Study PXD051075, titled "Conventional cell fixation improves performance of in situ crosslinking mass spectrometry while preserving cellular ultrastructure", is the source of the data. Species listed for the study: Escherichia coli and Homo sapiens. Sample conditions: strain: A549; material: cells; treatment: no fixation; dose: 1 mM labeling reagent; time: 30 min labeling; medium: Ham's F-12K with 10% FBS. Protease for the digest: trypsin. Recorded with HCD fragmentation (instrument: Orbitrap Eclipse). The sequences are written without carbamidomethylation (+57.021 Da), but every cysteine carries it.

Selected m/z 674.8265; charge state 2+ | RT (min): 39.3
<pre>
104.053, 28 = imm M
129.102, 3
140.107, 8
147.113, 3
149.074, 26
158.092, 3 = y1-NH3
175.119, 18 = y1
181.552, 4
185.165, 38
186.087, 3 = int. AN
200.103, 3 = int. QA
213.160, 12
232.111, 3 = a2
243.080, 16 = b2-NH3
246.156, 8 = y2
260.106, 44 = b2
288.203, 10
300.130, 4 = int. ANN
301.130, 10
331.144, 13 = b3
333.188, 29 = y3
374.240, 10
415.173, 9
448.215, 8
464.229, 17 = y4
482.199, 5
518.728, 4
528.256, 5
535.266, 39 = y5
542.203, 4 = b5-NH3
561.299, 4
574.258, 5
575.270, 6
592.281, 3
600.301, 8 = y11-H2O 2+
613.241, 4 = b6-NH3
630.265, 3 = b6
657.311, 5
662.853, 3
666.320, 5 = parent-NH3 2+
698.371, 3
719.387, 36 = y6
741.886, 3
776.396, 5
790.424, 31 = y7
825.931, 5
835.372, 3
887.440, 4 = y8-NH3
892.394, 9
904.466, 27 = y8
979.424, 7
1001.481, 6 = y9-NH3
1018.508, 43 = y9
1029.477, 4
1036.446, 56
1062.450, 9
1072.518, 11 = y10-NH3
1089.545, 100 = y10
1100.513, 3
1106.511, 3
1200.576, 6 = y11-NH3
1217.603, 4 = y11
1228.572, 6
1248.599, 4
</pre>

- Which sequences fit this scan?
  MQANNAK(+56.03)AMSAR - fairly confident, 90%

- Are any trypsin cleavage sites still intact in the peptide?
  None were missed.

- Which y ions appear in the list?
  y1, y2, y3, y4, y5, y6, y7, y8, y9, y10 and y11.

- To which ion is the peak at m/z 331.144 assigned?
  Peak m/z 331.144 -> b3: the first 3 residues (MQA), charge 1+.